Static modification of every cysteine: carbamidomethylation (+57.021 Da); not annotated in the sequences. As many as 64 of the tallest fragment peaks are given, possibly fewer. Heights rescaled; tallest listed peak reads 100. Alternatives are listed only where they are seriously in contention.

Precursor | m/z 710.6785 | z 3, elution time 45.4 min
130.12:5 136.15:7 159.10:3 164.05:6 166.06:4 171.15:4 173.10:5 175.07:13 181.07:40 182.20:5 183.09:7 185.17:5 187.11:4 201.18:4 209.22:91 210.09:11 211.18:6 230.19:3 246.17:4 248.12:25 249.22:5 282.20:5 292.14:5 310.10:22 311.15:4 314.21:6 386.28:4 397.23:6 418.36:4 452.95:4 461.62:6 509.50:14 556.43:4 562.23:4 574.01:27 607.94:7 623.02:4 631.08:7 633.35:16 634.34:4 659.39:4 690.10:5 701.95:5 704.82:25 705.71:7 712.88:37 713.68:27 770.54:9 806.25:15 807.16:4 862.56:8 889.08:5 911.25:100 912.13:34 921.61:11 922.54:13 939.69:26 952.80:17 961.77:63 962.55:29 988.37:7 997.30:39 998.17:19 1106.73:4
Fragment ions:
y1	175.07
y2	246.17
y5	562.23
y6	633.35
y9^2	509.50
y10^2	574.01
y12^2	712.88
y13^2	770.54
y14^2	806.25
y15^2	862.56
y16^2	911.25
y17^2	961.77
y18^2	997.30
b2	209.22
b3	310.10
b3-H2O	292.14
a2	181.07
y17-H2O^2 or y17-NH3^2	952.80
prec-H2O^3	704.82
imm Y	136.15
y6 isotope	634.34
Peptide candidates:
1. HATPIADYDELRDATNTAR (prob. 0.99)
PTMs: none | Elemental formula: C89H140N28O33 | Theoretical neutral mass: 2129.0138 Da | Mass error: -0.0 ppm | Share of listed intensity explained: 61% | Backbone bonds with an ion: 13 of 18 | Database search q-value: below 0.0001 | Protein: Short chain dehydrogenase (MSMEG_1114, A0QRH0) | Species: Mycolicibacterium smegmatis | Stretches of unproven order: Y8-D9, L11-D13, T15-T17

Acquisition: In terms of species, the sample is from Mycolicibacterium smegmatis. Conditions of this sample: material: whole cells; medium: Middlebrook 7H9; time: mid-exponential phase (OD600 0.8); genotype: wild type. The proteins had been digested by trypsin. The data come from Orbitrap Fusion. The fragment scans are low resolution (about ±0.5 m/z).